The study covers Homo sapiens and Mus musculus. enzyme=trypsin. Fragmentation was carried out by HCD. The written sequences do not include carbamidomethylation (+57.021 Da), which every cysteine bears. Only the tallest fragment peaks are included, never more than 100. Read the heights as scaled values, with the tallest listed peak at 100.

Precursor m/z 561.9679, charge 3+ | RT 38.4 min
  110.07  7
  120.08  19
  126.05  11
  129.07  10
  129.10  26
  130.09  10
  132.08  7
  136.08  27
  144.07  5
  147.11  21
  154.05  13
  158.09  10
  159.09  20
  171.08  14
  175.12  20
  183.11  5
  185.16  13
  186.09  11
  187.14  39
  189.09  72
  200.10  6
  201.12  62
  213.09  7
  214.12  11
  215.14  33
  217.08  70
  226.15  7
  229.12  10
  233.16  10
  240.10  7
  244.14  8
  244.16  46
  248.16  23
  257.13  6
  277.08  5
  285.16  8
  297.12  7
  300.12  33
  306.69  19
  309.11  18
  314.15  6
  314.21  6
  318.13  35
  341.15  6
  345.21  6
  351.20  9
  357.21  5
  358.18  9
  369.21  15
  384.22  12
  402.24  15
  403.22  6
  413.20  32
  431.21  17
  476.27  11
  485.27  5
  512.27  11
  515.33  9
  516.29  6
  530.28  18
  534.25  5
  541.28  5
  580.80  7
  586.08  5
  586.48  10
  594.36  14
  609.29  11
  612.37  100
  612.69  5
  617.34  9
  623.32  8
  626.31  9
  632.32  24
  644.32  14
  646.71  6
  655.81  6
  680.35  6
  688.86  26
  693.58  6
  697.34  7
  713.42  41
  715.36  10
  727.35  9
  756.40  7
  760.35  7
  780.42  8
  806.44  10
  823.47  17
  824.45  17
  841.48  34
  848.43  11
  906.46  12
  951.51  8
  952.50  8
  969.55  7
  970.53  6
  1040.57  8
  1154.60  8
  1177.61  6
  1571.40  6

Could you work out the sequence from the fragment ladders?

Since the precursor at m/z 561.9679 has charge 3+, its neutral mass is 1682.882 Da.

The y series goes from the C-terminus, and its starting value is water plus a proton (19.018):
y1 147.11: +128.09 = K
y2 244.16: +97.05 = P
y3 345.21: +101.05 = T
y4 402.24: +57.03 = G
y5 515.33: +113.09 = L/I
y6 612.37: +97.04 = P
y7 713.42: +101.05 = T
y8 841.48: +128.06 = Q
y9 969.55: +128.07 = Q
y10 1040.57: +71.02 = A
y11 1154.60: +114.03 = N
Subtracting the last y ion from MH+: 529.29 = residues not identified by this step

b ladder, read from the N-terminal end, beginning with a proton (1.007):
b2 217.08: +216.07 = a gap, perhaps D + T, or E + S
b3 318.13: +101.05 = T
b4 431.21: +113.08 = L/I
b5 530.28: +99.07 = V
b6 644.32: +114.04 = N
b7 715.36: +71.04 = A

Partial sequence: (216.07 Da)TLVNAQQTPLGTPK. L = Leu or Ile.

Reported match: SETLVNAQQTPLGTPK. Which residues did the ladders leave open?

216.07 = SE (calculated 216.075)
Calculated mass 1682.884 Da; observed 1682.882 Da.

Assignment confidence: 99%
Explained peaks:
ion	m/z
y6	612.37
a2	189.09
b2	217.08
y2	244.16
y7	713.42
internal-TL-CO	187.14
b3	318.13
y8	841.48
b3-H2O	300.12
internal-TL	215.14
b4-H2O	413.20
y1-H2O	129.10
y1	147.11
y6^2	306.69
b5	530.28
y8-NH3	824.45
b4	431.21
y8-H2O	823.47
internal-TPLG	369.21
y4	402.24
b6	644.32
y6-H2O	594.36
y4-H2O	384.22
b5-H2O	512.27
y9-H2O^2	476.27
internal-NA	186.09
internal-VN	214.12
b7	715.36
internal-NA-CO	158.09
y1-NH3	130.09
b6-H2O	626.31
y5	515.33
y11	1154.60
y9-H2O	951.51
y9-NH3	952.50
y10	1040.57
internal-VNA	285.16
y9	969.55
y2-H2O	226.15
b7-H2O	697.34
internal-QQ	257.13
internal-AQ	200.10
internal-TLV	314.21
internal-NAQ	314.15
y3	345.21
y9^2	485.27
y7^2	357.21